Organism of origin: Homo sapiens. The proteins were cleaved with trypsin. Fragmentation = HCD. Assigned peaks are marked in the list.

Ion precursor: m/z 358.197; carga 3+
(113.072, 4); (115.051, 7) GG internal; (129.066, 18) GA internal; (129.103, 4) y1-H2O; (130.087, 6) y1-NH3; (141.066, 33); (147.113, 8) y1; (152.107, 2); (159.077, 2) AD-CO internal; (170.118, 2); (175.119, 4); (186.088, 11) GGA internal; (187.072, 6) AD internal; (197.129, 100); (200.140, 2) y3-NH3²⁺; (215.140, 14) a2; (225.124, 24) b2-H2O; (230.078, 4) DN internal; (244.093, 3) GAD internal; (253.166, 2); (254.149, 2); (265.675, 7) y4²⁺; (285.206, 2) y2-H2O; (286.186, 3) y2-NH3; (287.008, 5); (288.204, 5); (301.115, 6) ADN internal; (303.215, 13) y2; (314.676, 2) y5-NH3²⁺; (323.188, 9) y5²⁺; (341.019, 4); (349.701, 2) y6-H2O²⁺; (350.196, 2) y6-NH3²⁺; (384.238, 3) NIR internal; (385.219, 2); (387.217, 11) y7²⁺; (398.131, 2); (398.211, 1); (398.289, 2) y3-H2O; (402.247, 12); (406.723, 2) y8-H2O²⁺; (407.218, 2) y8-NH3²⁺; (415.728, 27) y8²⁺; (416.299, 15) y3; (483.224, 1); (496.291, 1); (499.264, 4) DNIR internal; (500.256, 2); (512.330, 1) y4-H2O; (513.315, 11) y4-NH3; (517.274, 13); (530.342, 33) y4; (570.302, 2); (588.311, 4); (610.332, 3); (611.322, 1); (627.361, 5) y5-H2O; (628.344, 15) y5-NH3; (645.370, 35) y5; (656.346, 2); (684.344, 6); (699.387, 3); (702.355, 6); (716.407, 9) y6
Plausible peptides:
  ELGGADNIRK	99%
Calculated monoisotopic mass: 1071.5673 Da
Explained intensity: 59%
Backbone bonds with an ion: 8 of 9
Protein match: ADP-ribosylation factor-like protein 15 (ARL15, Q9NXU5)
Species: Homo sapiens
Measured neutral mass: 1071.569 Da
Residues the ladder does not order: E1-L2